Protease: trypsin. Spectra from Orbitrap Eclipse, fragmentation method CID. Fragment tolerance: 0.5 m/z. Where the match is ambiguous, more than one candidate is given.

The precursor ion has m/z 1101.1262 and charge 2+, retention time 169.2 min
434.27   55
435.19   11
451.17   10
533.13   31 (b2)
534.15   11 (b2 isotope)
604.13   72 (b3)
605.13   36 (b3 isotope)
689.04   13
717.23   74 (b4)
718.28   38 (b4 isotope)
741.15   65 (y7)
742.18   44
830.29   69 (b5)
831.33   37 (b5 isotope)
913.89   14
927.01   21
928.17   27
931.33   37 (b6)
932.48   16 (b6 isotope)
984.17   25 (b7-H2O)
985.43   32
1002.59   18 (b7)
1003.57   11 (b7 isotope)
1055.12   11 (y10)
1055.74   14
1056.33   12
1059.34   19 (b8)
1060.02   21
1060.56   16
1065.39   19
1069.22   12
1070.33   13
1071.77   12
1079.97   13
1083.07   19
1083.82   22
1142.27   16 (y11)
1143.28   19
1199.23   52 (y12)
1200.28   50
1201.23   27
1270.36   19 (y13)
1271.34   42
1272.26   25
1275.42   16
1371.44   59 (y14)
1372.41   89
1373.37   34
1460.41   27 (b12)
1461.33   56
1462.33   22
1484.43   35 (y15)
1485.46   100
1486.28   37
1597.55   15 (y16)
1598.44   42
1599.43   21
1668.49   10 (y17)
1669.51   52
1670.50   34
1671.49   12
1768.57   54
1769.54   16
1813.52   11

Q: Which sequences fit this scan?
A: (tmtpro)-EVAIITAGSQGEPLAALTR - 99%

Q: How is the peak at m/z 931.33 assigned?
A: m/z 931.33 corresponds to b6, i.e. the first 6 residues (EVAIIT), charge 1+.